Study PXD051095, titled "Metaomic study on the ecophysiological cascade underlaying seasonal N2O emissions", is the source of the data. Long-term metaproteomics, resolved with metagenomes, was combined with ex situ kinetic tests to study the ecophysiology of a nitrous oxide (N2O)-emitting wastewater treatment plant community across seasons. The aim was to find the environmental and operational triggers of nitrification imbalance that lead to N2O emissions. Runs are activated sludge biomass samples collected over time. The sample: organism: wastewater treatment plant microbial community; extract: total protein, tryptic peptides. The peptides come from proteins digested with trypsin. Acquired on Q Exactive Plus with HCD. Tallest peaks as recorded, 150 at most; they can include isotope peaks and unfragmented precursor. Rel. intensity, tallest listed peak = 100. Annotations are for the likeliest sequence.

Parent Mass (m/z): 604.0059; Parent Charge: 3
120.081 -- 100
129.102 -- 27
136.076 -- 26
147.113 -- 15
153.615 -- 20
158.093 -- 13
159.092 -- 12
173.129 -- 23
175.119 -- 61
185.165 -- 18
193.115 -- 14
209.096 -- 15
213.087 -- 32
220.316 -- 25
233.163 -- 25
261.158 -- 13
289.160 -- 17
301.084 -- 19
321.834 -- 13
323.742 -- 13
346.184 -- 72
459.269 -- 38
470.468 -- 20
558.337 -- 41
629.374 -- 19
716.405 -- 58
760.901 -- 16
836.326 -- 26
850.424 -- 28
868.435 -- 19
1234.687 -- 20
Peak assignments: 158.093 is y1-NH3, 175.119 is y1, 289.160 is y2, 346.184 is y3, 459.269 is y4, 558.337 is y5, 629.374 is y6, 716.405 is y7, 850.424 is b9-H2O, 868.435 is b9
Rank 1: IAHGMLSASLISAVLGNR
Match probability: 0.90
PTMs: none; Matched intensity: 43%; Backbone bonds with an ion: 8 of 17; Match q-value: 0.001; Precursor neutral mass: 1808.996 Da; Stretches of unproven order: I1-S9